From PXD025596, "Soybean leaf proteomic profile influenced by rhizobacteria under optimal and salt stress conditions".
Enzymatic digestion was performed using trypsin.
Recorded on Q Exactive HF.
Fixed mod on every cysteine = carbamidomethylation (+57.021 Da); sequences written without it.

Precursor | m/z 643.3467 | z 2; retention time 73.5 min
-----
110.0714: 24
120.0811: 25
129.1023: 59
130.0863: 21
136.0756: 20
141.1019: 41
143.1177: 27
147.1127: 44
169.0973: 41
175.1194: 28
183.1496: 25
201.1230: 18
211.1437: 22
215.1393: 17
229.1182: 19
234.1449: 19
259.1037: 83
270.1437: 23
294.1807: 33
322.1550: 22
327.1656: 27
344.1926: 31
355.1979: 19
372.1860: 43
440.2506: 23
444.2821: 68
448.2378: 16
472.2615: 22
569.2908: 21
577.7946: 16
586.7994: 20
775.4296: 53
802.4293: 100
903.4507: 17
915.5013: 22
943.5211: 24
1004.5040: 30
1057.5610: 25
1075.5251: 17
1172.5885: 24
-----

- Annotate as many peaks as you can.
  147.1127: y(1) +K; 444.2821: y(4) +PSI; 903.4507: y(8); 1004.5040: y(9) +T; 1075.5251: y(10) +A; 1172.5885: y(11) +P; 586.7994: y(11)^2; 211.1437: b(2) +IP; 129.1023: y(1)-H2O; 130.0863: y(1)-NH3; 577.7946: y(11)-H2O^2; 183.1496: a(2); 270.1437: int PAT

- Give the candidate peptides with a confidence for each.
  1. IPATEACVPSIK | firm

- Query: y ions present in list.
  y1, y4, y8, y9, y10 and y11.

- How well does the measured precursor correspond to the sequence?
  The calculated m/z is 643.3447, so the error is +3.2 ppm.

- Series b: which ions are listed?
  b2.

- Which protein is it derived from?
  Uncharacterized protein (LOC100807267, I1KZJ0), residues 211 to 222 (shared; other genes: 3).